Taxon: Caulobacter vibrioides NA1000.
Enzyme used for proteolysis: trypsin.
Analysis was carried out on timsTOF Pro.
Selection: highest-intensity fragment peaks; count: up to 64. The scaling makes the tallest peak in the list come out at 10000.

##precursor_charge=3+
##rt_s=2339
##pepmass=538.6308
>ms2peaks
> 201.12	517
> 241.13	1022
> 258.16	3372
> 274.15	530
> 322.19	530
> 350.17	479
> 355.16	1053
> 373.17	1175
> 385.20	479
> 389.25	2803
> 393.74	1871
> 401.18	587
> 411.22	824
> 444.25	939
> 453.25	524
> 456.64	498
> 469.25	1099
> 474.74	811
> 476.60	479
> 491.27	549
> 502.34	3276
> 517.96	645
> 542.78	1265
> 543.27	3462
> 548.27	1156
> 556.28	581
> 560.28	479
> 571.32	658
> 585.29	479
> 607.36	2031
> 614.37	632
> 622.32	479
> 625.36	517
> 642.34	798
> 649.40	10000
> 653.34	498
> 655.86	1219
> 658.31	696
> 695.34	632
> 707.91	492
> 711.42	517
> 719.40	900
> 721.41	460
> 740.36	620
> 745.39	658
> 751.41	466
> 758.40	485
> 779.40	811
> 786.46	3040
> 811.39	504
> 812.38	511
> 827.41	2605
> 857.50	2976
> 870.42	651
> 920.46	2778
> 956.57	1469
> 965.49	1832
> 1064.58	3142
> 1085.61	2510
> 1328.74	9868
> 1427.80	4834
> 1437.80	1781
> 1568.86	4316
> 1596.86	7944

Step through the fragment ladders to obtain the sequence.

Precursor record: m/z 538.6308 | charge 3+ | neutral mass 1612.871 Da.

y series, C-terminal end first, starting from the mass of water plus a proton (19.018):
y(n) 389.25: +370.23 = a stretch that the mass alone does not identify
y(n) 502.34: +113.09 = L/I
y(n) 649.40: +147.06 = F
y(n) 786.46: +137.06 = H
y(n) 857.50: +71.04 = A
y(n) 956.57: +99.07 = V
y(n) 1085.61: +129.04 = E
y(n) 1328.74: +243.13 = a gap consistent with D + K, or R + S
y(n) 1427.80: +99.06 = V
Last y ion to whole peptide (MH+): 186.08 = W

b series, N-terminal end first, starting from the mass of a proton (1.007):
b(n) 401.18: +400.17 = a stretch that the mass alone does not identify
b(n) 658.31: +257.13 = a gap consistent with A + W, or E + K, or R + T
b(n) 965.49: +307.18 = a stretch that the mass alone does not identify

From b 401.18, y 1328.74 and the neutral mass: 115.03 = D
From b 401.18, y 1085.61 and the neutral mass: 128.10 = K

So far the sequence reads WVDKEVAHFL<gap 370.23>, with masses in place of the unread parts. L is written for L/I.

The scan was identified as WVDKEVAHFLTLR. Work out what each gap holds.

370.23 Da is TLR, whose residues add up to 370.233.
Whole peptide: calculated 1612.873 Da, measured 1612.871.

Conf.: near certain
Peaks accounted for: 258.16 a2, 355.16 int(DKE-H2O), 373.17 int(DKE), 389.25 y3, 393.74 y6 2+, 401.18 b3, 474.74 b8-NH3 2+, 476.60 y12 3+, 502.34 y4, 548.27 b9-NH3 2+, 607.36 y10 2+, 649.40 y5, 655.86 y11-H2O 2+, 658.31 b5, 740.36 b6-NH3, 786.46 y6, 811.39 b7-NH3, 857.50 y7, 956.57 y8, 965.49 b8, 1085.61 y9, 1328.74 y11, 1427.80 y12